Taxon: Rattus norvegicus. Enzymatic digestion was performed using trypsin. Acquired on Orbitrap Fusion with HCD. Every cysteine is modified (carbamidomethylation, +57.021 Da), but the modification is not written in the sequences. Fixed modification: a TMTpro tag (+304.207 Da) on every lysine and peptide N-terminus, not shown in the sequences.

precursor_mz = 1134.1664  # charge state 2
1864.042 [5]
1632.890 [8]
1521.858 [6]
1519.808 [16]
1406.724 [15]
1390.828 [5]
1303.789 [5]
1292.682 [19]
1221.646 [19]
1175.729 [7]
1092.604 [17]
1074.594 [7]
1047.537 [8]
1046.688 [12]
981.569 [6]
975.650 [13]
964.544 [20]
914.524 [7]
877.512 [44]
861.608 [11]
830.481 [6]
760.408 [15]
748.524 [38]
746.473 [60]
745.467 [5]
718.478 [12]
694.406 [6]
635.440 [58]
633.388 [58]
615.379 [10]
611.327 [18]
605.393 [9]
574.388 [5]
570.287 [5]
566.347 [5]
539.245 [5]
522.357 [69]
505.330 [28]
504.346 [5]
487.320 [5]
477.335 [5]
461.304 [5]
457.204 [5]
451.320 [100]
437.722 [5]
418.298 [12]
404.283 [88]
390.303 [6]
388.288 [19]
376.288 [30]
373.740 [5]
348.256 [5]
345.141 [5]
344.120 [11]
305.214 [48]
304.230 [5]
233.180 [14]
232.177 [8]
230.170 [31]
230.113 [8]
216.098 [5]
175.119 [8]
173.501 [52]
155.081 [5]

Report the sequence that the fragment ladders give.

The precursor ion (m/z 1134.1664, charge 2+) has a neutral mass of 2266.318 Da.

Take water plus a proton (19.018) as the start and read the y series from the C-terminus:
y1 451.320: +432.302 = K(+304.21)
y2 522.357: +71.037 = A
y3 635.440: +113.083 = L/I
y4 748.524: +113.084 = L/I
y5 861.608: +113.084 = L/I
y6 975.650: +114.042 = N
y7 1046.688: +71.038 = A
y8 1175.729: +129.041 = E
y9 1303.789: +128.060 = Q
y10 1390.828: +87.039 = S
y11 1521.858: +131.030 = M
y? 1864.042: +342.184 = a gap (could be R + W, in either order)
The gap from the last y ion to the whole peptide (MH+) is 403.28, which corresponds to V with the terminal +304.21

b series, N-terminal residue first, counted from a proton (1.007):
b1 404.283: +403.276 = V with the terminal +304.21
b2 505.330: +101.047 = T
b3 633.388: +128.058 = Q
b4 746.473: +113.085 = L/I
b5 877.512: +131.039 = M
b6 964.544: +87.032 = S
b7 1092.604: +128.060 = Q
b8 1221.646: +129.042 = E
b9 1292.682: +71.036 = A
b10 1406.724: +114.042 = N
b11 1519.808: +113.084 = L/I
b12 1632.890: +113.082 = L/I
End of the b ladder to MH+ - H2O: 616.42 = a gap of unknown composition

It matches VTQLMSQEANLLLAK, which is 2266.322 Da by calculation. These steps cannot tell L from I.

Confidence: 99%
Assignments:
- y1+, 451.320
- b1+, 404.283
- y2+, 522.357
- b4+, 746.473
- y3+, 635.440
- b3+, 633.388
- tag ion, 305.214
- b5+, 877.512
- y4+, 748.524
- a1+, 376.288
- b2+, 505.330
- b6+, 964.544
- b8+, 1221.646
- b9+, 1292.682
- b7+, 1092.604
- b11+, 1519.808
- b10+, 1406.724
- y6+, 975.650
- y7+, 1046.688
- a4+, 718.478
- y5+, 861.608
- b3-H2O+, 615.379
- a3+, 605.393
- internal TQ, 230.113
- b12+, 1632.890
- y8+, 1175.729
- b7-H2O+, 1074.594
- y11+, 1521.858
- internal SQ, 216.098
- y10+, 1390.828
- y14+, 1864.042
- internal SQE, 345.141
- y2-H2O+, 504.346
- a2+, 477.335
- y9+, 1303.789
- b2-H2O+, 487.320